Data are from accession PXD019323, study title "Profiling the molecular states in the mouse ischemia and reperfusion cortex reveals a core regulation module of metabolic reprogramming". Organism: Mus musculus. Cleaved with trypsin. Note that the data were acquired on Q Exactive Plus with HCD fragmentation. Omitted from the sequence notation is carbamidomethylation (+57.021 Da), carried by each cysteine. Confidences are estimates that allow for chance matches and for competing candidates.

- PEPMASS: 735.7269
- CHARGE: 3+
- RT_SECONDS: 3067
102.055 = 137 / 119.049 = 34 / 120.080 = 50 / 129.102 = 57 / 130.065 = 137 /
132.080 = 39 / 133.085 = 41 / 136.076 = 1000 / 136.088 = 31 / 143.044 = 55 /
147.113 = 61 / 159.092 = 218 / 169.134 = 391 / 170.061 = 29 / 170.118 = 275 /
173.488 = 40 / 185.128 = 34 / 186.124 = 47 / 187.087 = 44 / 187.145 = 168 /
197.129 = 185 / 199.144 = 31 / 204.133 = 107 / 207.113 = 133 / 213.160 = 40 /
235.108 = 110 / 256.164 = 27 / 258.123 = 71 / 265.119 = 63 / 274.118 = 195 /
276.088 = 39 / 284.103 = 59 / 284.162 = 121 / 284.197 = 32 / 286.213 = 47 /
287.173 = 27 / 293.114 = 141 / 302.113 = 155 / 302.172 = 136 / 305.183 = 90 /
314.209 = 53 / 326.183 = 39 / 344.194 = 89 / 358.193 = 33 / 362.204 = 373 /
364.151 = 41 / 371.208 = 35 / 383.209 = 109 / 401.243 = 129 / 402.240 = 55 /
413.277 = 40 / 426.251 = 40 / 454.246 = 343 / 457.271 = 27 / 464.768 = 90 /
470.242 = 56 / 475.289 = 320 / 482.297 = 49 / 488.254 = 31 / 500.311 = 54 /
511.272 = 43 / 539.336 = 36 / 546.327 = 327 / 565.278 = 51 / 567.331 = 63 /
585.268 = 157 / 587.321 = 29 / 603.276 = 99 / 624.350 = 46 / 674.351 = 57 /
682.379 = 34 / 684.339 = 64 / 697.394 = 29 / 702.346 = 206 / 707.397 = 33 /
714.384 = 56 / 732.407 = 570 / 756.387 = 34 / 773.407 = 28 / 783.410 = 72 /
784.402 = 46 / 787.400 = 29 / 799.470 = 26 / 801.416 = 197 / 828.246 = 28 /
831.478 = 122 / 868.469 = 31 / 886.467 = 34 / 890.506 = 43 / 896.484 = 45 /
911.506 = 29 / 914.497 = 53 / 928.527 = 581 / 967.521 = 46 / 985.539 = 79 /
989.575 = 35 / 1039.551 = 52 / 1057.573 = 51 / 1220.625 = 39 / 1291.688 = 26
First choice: DWSK(+86.04)VVLAYEPVWAIGTGK (90%)
Calculated monoisotopic mass: 2204.1518 Da
Mass error: +3.2 ppm
Explained intensity: 83%
Bond coverage: 16 of 18
Protein: Triosephosphate isomerase (Tpi1, P17751)
Protein positions: 157-175
Species: Mus musculus
Neutral mass: 2204.159 Da
Residues the ladder does not order: D1-W2, S3-K4
Fragment ions: 102.055 E immonium, 129.102 y1-H2O, 136.076 Y immonium, 147.113 y1, 159.092 W immonium, 169.134 internal-PV-CO, 185.128 internal-LA, 186.124 y2-H2O, 197.129 internal-PV, 199.144 internal-VV, 204.133 y2, 207.113 internal-AY-CO, 213.160 internal-VL, 235.108 internal-AY, 258.123 internal-WA, 265.119 internal-YE-CO, 274.118 a2, 284.103 b2-H2O, 284.162 internal-SK(+86.04)-H2O, 284.197 internal-VLA, 286.213 internal-K(+86.04)V-CO, 287.173 y3-H2O, 293.114 internal-YE, 302.113 b2, 302.172 internal-SK(+86.04), 305.183 y3, 314.209 internal-K(+86.04)V, 344.194 y4-H2O, 358.193 y7-NH3(2+), 362.204 y4, 364.151 internal-AYE, 371.208 internal-WAI, 383.209 internal-PVW, 401.243 internal-SK(+86.04)V, 413.277 internal-K(+86.04)VV, 454.246 internal-PVWA, 457.271 y5-H2O, 464.768 y9(2+), 470.242 internal-WSK(+86.04)-H2O, 475.289 y5, 488.254 internal-WSK(+86.04), 500.311 internal-SK(+86.04)VV, 546.327 y6, 567.331 internal-PVWAI, 585.268 b4-H2O, 587.321 internal-WSK(+86.04)V, 603.276 b4, 624.350 internal-PVWAIG, 674.351 a5, 684.339 b5-H2O, 702.346 b5, 714.384 y7-H2O, 732.407 y7, 783.410 b6-H2O, 784.402 b6-NH3, 801.416 b6, 831.478 y8, 896.484 b7-H2O, 911.506 y9-NH3, 914.497 b7, 928.527 y9, 967.521 b8-H2O, 985.539 b8, 1039.551 y10-H2O, 1057.573 y10, 1220.625 y11, 1291.688 y12